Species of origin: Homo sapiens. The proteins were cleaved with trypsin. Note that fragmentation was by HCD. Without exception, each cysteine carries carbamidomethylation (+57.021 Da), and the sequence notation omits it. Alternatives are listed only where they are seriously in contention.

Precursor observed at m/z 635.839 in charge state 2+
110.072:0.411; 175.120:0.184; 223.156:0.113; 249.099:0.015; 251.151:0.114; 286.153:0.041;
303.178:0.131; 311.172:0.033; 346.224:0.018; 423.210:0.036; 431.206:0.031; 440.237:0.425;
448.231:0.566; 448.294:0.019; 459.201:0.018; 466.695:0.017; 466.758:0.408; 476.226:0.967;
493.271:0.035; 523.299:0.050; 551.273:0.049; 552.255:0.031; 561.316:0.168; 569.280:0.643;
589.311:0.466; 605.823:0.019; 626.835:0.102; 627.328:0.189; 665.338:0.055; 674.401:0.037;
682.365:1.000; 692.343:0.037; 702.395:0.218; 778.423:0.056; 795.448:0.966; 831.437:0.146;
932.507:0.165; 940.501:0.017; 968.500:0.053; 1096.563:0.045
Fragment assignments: y1 = 175.120, y2 = 303.178, y3 = 440.237, y4 = 569.280, y5 = 682.365, y6 = 795.448, y7 = 932.507, y7^2 = 466.758, y8^2 = 523.299, b4 = 476.226, b5 = 589.311, b6 = 702.395, b7 = 831.437, b8 = 968.500, b9 = 1096.563, y2-NH3 = 286.153, y3-NH3 = 423.210, y4-H2O = 551.273, y4-NH3 = 552.255, y5-NH3 = 665.338, y6-NH3 = 778.423, b4-NH3 = 459.201, a3 = 311.172, a4 = 448.231, a5 = 561.316, a6 = 674.401, a8 = 940.501, precursor-H2O^2 = 626.835, precursor-NH3^2 = 627.328, int(LH-CO) = 223.156, int(LH) = 251.151, imm H = 110.072
Peptide candidates:
1) [Gln->pyro-Glu]-QNLHLIEHQR, very high, 99%
Calculated monoisotopic mass: 1269.6578 Da
Intensity explained: 98%
Bonds covered: 8 of 9
Source protein: Zinc finger protein 354C (ZNF354C, Q86Y25)
Taxon: Homo sapiens